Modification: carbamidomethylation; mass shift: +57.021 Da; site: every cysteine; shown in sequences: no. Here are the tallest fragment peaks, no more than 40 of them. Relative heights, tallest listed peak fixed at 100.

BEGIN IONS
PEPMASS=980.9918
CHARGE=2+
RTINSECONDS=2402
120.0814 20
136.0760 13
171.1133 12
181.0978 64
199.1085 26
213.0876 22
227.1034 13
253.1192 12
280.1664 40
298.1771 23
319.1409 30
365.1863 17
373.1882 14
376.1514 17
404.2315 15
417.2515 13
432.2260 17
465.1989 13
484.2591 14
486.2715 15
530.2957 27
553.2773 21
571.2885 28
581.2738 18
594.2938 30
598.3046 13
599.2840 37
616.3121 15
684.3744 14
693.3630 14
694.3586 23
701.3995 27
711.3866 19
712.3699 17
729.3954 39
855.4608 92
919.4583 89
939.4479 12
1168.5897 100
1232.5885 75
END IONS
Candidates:
1) PTVFGNLPTDPEVTQAM(+15.99)K, probability 90%
Calculated monoisotopic mass: 1959.9612 Da; Error: +4.0 ppm; Intensity explained: 80%; Species: Homo sapiens; Observed mass: 1959.969 Da; Order not shown by the fragments: P1-T2, F4-N6, P8-D10, P11-E12, T14-Q15, A16-K18
Peak identities:
  1168.5897 y11-CH4SO
  855.4608 y8-CH4SO
  919.4583 y8
  1232.5885 y11
  181.0978 b2-H2O
  280.1664 b3-H2O
  729.3954 b7
  599.2840 b6-NH3
  594.2938 y5
  319.1409 internal FGN
  701.3995 a7
  530.2957 y5-CH4SO
  199.1085 b2
  298.1771 b3
  213.0876 internal DP
  120.0814 imm. F
  711.3866 b7-H2O
  432.2260 internal FGNL
  712.3699 b7-NH3
  365.1863 y3
  616.3121 b6
  484.2591 b5-H2O
  693.3630 y6
  227.1034 internal PE
  598.3046 b6-H2O
  171.1133 a2

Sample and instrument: Organism of origin: Homo sapiens. Fragmentation | HCD.